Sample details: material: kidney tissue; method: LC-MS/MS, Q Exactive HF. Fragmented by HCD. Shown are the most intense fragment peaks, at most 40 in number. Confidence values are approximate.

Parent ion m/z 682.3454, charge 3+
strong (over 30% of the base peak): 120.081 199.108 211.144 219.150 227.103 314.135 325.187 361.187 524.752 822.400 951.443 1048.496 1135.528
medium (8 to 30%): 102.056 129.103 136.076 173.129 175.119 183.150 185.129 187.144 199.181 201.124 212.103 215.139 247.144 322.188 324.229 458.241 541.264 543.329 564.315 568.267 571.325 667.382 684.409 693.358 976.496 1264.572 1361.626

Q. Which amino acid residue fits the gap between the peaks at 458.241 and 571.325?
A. That is a gap of 113.084, so it matches leucine or isoleucine (L/I) (residue mass 113.084).

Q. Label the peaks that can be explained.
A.
ion	m/z
imm. E	102.06
imm. F	120.08
y(1)	175.12
PL-28 internal	183.15
PE-28 internal	199.11
PL internal	211.14
NP internal	212.10
a(2)	219.15
PE internal	227.10
b(2)	247.14
PES internal	314.14
y(2)	322.19
PLI internal	324.23
NPL internal	325.19
b(3)	361.19
b(4)	458.24
y(8)^2+	524.75
a(5)	543.33
y(4)	564.32
y(9)^2+	568.27
b(5)	571.33
b(6)-17	667.38
b(6)	684.41
y(5)	693.36
y(6)	822.40
y(7)	951.44
y(8)	1048.50
y(9)	1135.53
y(10)	1264.57
y(11)	1361.63

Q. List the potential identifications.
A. FVNPLIPESPEEEELFR - 0.99

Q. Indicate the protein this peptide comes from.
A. Acyl-coenzyme A thioesterase 9, mitochondrial (ACOT9, Q9Y305), residues 215 to 231.

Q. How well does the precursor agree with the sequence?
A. Referenced to the computed m/z of 682.3457, the error is -0.5 ppm.